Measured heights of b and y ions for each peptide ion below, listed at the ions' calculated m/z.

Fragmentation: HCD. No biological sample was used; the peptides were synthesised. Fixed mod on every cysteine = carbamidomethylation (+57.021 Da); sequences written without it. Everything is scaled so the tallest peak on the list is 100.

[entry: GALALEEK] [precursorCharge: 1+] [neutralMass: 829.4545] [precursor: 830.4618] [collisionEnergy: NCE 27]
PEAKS
147.113 | 5% "y1"
242.150 | 31% "b3"
276.155 | 32% "y2"
313.187 | 100% "b4"
405.198 | 74% "y3"
426.271 | 52% "b5"
518.282 | 74% "y4"
555.314 | 76% "b6"
589.319 | 55% "y5"
684.356 | 45% "b7"
702.403 | 29% "y6"
773.440 | 4% "y7"
$$$$

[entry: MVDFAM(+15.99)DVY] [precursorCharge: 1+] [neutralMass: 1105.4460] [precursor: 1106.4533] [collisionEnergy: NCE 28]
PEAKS
182.081 | 1% "y1"
231.116 | 12% "b2"
281.150 | 2% "y2"
346.143 | 53% "b3"
396.177 | 1% "y3"
493.212 | 25% "b4"
543.212 | 13% "y4"
564.249 | 45% "b5"
614.249 | 6% "y5"
711.284 | 34% "b6"
761.317 | 3% "y6"
826.311 | 100% "b7"
876.344 | 2% "y7"
925.379 | 26% "b8"
$$$$

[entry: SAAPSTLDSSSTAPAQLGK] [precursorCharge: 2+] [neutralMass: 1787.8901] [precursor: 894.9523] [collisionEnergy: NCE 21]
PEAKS
147.113 | 3% "y1"
204.134 | 10% "y2"
230.114 | 5% "b3"
317.218 | 7% "y3"
515.246 | 3% "b6"
613.367 | 22% "y6"
628.330 | 4% "b7"
684.404 | 4% "y7"
780.399 | 100% "y16²⁺"
785.452 | 6% "y8"
815.918 | 26% "y17²⁺"
872.484 | 6% "y9"
917.421 | 3% "b10"
959.516 | 7% "y10"
1046.548 | 6% "y11"
1161.575 | 16% "y12"
1176.538 | 7% "b13"
1274.659 | 4% "y13"
1559.791 | 5% "y16"
1585.770 | 4% "b17"
$$$$

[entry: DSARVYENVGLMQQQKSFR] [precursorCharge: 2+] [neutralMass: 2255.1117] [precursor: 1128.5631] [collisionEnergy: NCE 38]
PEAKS
175.119 | 46% "y1"
203.066 | 11% "b2"
322.187 | 11% "y2"
409.219 | 16% "y3"
430.204 | 35% "b4"
529.273 | 5% "b5"
537.314 | 16% "y4"
546.259 | 5% "b10²⁺"
665.373 | 5% "y5"
692.336 | 5% "b6"
821.379 | 14% "b7"
921.490 | 8% "y7"
935.422 | 14% "b8"
1027.534 | 8% "y17²⁺"
1034.490 | 8% "b9"
1052.531 | 8% "y8"
1071.050 | 100% "y18²⁺"
1091.512 | 14% "b10"
1165.615 | 11% "y9"
1204.596 | 16% "b11"
1222.636 | 30% "y10"
1321.704 | 8% "y11"
1335.636 | 5% "b12"
1435.747 | 14% "y12"
1463.695 | 5% "b13"
$$$$

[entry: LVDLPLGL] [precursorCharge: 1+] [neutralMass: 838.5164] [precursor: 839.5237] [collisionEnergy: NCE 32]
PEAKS
189.123 | 2% "y2"
213.160 | 9% "b2"
302.207 | 9% "y3"
328.187 | 63% "b3"
399.260 | 100% "y4"
441.271 | 6% "b4"
512.344 | 7% "y5"
538.324 | 11% "b5"
651.408 | 1% "b6"
708.429 | 2% "b7"
$$$$

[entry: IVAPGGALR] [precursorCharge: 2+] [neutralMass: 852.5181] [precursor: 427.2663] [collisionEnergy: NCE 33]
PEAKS
175.119 | 12% "y1"
213.160 | 60% "b2"
284.197 | 5% "b3"
285.672 | 66% "y6²⁺"
288.203 | 2% "y2"
321.190 | 4% "y7²⁺"
416.262 | 7% "y4"
473.283 | 46% "y5"
570.336 | 100% "y6"
641.373 | 94% "y7"
740.441 | 16% "y8"
$$$$

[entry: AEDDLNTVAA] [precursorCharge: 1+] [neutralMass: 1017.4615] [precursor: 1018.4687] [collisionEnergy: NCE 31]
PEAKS
161.092 | 3% "y2"
201.087 | 51% "b2"
260.160 | 4% "y3"
316.114 | 28% "b3"
431.141 | 100% "b4"
544.225 | 53% "b5"
658.268 | 17% "b6"
759.316 | 31% "b7"
858.384 | 4% "b8"
$$$$

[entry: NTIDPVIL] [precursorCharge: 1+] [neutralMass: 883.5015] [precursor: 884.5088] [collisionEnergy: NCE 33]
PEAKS
216.098 | 75% "b2"
245.186 | 51% "y2"
329.182 | 26% "b3"
344.254 | 3% "y3"
441.307 | 100% "y4"
444.209 | 67% "b4"
541.262 | 25% "b5"
556.334 | 10% "y5"
640.330 | 45% "b6"
753.414 | 23% "b7"
$$$$